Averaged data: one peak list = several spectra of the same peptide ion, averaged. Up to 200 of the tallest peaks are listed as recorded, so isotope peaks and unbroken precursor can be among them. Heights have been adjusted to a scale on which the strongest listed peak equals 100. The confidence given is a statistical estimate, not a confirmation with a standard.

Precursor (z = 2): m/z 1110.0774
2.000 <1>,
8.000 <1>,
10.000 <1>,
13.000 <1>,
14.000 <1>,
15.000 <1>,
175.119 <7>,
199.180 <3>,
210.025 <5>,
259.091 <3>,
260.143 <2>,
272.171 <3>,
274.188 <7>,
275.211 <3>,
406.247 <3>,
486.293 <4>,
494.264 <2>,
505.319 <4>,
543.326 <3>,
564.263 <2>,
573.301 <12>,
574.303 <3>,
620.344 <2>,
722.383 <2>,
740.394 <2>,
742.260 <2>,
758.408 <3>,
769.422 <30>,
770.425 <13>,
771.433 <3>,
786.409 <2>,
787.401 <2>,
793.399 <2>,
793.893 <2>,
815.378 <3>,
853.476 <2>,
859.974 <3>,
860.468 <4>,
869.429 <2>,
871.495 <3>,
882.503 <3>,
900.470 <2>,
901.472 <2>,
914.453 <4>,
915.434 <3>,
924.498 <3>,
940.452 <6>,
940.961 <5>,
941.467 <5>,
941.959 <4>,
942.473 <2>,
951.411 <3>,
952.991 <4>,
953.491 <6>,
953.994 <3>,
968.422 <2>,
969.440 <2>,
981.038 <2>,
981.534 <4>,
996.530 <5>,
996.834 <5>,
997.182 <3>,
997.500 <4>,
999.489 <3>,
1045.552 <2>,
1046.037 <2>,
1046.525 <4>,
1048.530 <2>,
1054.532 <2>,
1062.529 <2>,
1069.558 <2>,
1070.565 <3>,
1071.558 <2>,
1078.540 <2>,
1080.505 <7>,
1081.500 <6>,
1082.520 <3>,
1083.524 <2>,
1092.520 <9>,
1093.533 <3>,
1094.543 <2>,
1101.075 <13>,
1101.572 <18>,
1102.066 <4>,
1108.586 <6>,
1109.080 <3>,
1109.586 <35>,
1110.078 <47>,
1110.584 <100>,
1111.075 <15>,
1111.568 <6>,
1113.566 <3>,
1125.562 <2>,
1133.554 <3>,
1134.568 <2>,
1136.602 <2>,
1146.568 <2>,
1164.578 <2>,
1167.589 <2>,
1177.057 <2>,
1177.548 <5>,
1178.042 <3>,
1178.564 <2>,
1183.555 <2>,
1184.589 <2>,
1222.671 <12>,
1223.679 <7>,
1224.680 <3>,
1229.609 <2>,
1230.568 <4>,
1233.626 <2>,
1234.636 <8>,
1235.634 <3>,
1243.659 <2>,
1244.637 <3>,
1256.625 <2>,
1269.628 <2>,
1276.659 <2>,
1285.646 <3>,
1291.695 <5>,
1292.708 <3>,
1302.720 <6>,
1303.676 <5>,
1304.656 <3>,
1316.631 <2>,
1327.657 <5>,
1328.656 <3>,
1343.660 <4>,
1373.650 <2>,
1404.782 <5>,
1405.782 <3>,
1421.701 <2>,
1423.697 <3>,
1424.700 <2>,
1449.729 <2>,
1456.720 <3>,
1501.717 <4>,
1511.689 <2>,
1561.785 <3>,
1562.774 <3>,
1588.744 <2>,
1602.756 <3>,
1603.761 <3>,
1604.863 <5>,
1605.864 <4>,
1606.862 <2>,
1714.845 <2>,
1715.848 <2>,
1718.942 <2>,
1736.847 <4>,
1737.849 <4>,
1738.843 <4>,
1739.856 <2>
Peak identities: 275.21 -> y2 +KK, 406.25 -> y3 +M, 505.32 -> y4 +V, 620.34 -> y5 +D, 1291.70 -> y11, 1404.78 -> y12 +L, 1718.94 -> y16, 859.97 -> y16(2+), 924.50 -> y17(2+) +E, 981.04 -> y18(2+) +I, 1045.55 -> y19(2+) +E, 259.09 -> b2 +EE, 815.38 -> b8, 1373.65 -> b13, 1714.85 -> b16 +IID, 997.50 -> b10-H2O, 1101.08 -> p-H2O(2+), 1110.08 -> p(2+), 860.47 -> y16(2+) 13C, 981.53 -> y18(2+) 13C, 1046.04 -> y19(2+) 13C, 1046.53 -> y19(2+) 13C2, 1101.57 -> p-H2O(2+) 13C, 1102.07 -> p-H2O(2+) 13C2, 1110.58 -> p(2+) 13C, 1111.08 -> p(2+) 13C2, 1111.57 -> p(2+) 13C3, 1292.71 -> y11 13C, 1405.78 -> y12 13C, 1715.85 -> b16 13C
Suggested sequence: EEIEGSGILSKDDIIDVMKK
Confidence: firm
Formula: C95H163N23O35S | Intensity explained: 37% | Cleavages seen: 11 of 19

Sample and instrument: The origin of the sample is Escherichia coli. Acquired with HCD fragmentation.